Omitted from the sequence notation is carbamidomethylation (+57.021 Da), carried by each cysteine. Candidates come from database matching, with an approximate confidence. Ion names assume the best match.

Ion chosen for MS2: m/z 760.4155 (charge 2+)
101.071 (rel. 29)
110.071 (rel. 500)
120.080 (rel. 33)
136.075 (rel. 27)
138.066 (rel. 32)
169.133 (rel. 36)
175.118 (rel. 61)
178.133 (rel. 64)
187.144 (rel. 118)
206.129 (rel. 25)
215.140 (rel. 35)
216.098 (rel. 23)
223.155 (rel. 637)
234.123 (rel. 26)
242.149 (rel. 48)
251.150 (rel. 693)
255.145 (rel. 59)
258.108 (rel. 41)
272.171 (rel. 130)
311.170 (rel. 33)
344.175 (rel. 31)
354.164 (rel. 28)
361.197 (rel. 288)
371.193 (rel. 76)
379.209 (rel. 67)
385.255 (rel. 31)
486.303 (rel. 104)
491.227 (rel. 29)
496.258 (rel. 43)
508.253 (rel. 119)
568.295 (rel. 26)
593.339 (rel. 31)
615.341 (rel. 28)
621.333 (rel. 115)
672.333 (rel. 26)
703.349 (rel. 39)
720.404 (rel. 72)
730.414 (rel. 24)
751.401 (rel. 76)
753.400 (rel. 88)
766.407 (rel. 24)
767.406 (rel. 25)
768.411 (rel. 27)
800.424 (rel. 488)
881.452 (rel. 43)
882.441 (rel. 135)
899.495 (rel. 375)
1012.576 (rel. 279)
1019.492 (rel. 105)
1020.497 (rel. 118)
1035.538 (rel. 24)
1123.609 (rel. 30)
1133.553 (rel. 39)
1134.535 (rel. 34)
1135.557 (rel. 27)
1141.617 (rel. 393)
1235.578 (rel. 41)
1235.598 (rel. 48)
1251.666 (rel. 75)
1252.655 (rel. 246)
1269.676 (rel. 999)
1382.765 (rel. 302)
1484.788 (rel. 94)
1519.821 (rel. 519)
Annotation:
ion	m/z
immonium Q	101.071
immonium H	110.071
y1	175.118
internal-TL-CO	187.144
internal-TL	215.140
a2	223.155
internal-LQ	242.149
b2	251.150
y2-NH3	255.145
internal-QE	258.108
y2	272.171
b3-H2O	361.197
internal-LQE	371.193
b3	379.209
y3	385.255
y4	486.303
b4-NH3	491.227
b4	508.253
b10++	568.295
a5	593.339
y5	615.341
b5	621.333
b6	720.404
precursor-H2O++	751.401
y7	800.424
y8	899.495
y9	1012.576
y10-H2O	1123.609
y10	1141.617
y11-H2O	1251.666
y11-NH3	1252.655
y11	1269.676
y12	1382.765
precursor	1519.821
Top candidate: HLQELVGQETLPR, probability 0.99
Molecular formula: C66H110N20O21
Calculated monoisotopic mass: 1518.8154 Da
Share of listed intensity explained: 84%
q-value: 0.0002
Precursor neutral mass: 1518.816 Da
Order taken from the database: G7-Q8

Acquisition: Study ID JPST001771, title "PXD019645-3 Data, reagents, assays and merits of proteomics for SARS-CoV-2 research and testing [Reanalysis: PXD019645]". Recorded for this sample: material: cells. The enzyme used for digestion was trypsin. Mass spectrometer: Orbitrap Fusion Lumos.